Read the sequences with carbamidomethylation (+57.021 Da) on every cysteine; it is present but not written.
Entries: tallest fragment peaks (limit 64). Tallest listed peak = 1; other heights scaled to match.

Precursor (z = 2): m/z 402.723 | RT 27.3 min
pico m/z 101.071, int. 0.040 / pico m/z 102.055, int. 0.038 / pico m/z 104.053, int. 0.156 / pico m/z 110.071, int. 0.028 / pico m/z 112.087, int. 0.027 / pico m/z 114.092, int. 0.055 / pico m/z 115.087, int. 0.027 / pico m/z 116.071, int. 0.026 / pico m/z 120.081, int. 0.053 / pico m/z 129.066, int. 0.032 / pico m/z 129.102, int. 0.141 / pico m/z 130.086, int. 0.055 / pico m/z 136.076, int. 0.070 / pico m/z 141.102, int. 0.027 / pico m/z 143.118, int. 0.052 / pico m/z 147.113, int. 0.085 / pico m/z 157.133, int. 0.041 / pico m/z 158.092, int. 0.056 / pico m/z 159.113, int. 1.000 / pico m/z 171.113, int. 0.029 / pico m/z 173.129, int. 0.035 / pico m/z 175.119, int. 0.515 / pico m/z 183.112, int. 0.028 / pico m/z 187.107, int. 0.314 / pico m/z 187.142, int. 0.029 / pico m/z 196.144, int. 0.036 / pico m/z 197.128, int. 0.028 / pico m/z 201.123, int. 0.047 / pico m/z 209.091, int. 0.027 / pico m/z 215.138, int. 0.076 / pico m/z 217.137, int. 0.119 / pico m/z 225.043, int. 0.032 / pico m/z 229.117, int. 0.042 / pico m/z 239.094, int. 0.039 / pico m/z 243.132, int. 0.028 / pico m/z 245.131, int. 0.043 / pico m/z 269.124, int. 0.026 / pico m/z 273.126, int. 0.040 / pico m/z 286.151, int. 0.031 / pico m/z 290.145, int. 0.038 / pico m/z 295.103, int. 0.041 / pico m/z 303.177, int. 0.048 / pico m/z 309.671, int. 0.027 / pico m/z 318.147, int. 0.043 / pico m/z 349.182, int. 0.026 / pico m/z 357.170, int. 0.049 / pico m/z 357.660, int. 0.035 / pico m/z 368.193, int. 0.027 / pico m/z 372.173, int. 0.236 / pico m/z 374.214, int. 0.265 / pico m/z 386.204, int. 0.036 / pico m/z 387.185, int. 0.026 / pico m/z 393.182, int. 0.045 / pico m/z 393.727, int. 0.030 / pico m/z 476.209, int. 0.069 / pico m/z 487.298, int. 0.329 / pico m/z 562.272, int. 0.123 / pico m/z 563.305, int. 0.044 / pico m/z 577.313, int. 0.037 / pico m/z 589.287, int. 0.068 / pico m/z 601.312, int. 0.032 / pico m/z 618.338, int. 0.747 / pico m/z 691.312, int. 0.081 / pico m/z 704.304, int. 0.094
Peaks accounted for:
m/z 101.071: imm Q
m/z 104.053: imm M
m/z 112.087: imm R-NH3
m/z 158.092: y1-NH3
m/z 159.113: a2
m/z 175.119: y1
m/z 187.107: b2
m/z 217.137: internal-ML-CO
m/z 245.131: internal-ML
m/z 286.151: y2-NH3
m/z 303.177: y2
m/z 309.671: y5^2+
m/z 318.147: b3
m/z 374.214: y3
m/z 487.298: y4
m/z 601.312: y5-NH3
m/z 618.338: y5
Ranked matches: {"SVMLAQR": "98%"}
Elemental formula: C33H61N11O10S; Explained intensity: 61%; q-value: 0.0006; Source protein: Clp R domain-containing protein (AXG93_3988s1100, A0A176VLV1); Species: Marchantia polymorpha; Observed mass: 803.431 Da

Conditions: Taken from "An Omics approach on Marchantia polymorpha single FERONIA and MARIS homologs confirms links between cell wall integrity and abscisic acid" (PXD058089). The sample material stems from Marchantia polymorpha. Peptides were produced with trypsin as the protease. Spectra were recorded on Q Exactive Plus using HCD fragmentation.